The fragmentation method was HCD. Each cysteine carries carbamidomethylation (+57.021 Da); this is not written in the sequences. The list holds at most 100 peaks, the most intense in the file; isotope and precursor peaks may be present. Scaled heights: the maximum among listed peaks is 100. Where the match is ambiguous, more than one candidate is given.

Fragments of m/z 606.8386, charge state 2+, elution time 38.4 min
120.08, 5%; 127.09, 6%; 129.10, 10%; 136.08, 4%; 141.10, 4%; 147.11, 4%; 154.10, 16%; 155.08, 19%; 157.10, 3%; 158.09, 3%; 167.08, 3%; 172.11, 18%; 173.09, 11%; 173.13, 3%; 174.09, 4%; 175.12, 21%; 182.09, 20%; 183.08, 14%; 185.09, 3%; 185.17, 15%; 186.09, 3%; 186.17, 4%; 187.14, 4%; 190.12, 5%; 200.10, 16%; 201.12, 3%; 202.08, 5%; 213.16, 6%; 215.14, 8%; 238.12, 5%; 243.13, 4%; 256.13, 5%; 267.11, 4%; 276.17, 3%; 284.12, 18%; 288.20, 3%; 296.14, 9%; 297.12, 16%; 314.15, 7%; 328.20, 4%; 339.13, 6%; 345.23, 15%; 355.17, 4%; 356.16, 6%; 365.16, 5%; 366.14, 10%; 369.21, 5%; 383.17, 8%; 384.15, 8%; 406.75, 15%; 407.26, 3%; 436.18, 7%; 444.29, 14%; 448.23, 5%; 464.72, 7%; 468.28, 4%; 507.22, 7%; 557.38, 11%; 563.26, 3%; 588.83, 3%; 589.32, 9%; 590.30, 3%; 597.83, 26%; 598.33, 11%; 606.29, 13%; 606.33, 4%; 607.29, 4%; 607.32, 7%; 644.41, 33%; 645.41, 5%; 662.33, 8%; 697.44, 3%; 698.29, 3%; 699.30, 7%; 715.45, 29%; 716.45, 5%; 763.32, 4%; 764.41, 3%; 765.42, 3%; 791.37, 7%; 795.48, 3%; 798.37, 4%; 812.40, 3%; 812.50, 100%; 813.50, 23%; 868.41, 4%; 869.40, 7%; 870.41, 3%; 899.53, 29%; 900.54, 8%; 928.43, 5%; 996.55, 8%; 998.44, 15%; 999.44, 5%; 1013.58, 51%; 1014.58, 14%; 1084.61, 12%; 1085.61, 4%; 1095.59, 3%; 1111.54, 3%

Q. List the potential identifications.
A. QANSPASLVGLR
Confidence: 99%
Also possible: none found

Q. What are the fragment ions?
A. 129.10 = internal VG-CO, 157.10 = internal VG, 158.09 = y1-NH3, 167.08 = internal SP-H2O, 172.11 = a2, 173.13 = internal SL-CO, 174.09 = internal NS-CO, 175.12 = y1, 182.09 = b2-H2O, 183.08 = b2-NH3, 185.09 = internal SP, 185.17 = internal LV-CO, 186.09 = internal AN, 186.17 = internal LV-CO M+1, 200.10 = b2, 201.12 = internal SL, 202.08 = internal NS, 213.16 = internal LV, 238.12 = internal SPA-H2O, 256.13 = internal SPA, 288.20 = y2, 296.14 = b3-H2O, 297.12 = b3-NH3, 314.15 = b3, 328.20 = y3-NH3, 345.23 = y3, 369.21 = internal PASL, 383.17 = b4-H2O, 384.15 = b4-NH3, 406.75 = y8^2+, 407.26 = y8^2+ M+1, 444.29 = y4, 468.28 = internal PASLV, 557.38 = y5, 597.83 = p-H2O^2+, 598.33 = p-H2O^2+ M+1, 644.41 = y6, 645.41 = y6 M+1, 697.44 = y7-H2O, 715.45 = y7, 716.45 = y7 M+1, 812.50 = y8, 813.50 = y8 M+1, 899.53 = y9, 900.54 = y9 M+1, 996.55 = y10-NH3, 1013.58 = y10, 1014.58 = y10 M+1, 1084.61 = y11, 1085.61 = y11 M+1

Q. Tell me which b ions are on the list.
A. b2 and b3.

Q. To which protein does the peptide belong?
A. Syntenin-1 (SDCBP, O00560), residues 142 to 153.

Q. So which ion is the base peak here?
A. Peak m/z 812.50 -> y8: the last 8 residues (PASLVGLR), charge 1+.